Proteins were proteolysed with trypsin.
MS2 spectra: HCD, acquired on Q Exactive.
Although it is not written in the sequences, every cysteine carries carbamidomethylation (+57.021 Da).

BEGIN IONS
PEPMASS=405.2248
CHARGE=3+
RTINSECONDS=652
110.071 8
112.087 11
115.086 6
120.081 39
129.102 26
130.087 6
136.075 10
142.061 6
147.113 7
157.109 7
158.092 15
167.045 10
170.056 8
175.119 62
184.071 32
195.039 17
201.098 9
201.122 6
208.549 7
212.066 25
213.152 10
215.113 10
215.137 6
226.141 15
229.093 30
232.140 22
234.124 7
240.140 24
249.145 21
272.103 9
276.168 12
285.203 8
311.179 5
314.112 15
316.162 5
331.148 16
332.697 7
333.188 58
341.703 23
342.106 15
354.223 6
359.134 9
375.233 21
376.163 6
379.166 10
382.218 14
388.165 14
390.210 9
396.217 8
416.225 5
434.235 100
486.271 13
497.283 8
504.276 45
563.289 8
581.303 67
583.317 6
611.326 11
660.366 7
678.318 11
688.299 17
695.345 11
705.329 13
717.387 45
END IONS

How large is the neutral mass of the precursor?
The neutral mass is 1212.653 Da, from (m/z − 1.00728) × 3.

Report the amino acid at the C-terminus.
Arginine, i.e. R.

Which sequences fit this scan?
* RKPN[Deamidated]GGVESLR, probability 0.98

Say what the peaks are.
- y1, 175.119
- y3, 375.233
- y4, 504.276
- y6, 660.366
- y7, 717.387
- b2, 285.203
- b4, 497.283
- b4^2, 249.145
- b6, 611.326
- y1-H2O, 157.109
- y1-NH3, 158.092
- y4-H2O, 486.271
- b4-H2O^2, 240.140
- R-NH3 immonium, 112.087

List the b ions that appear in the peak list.
b2, b4 and b6.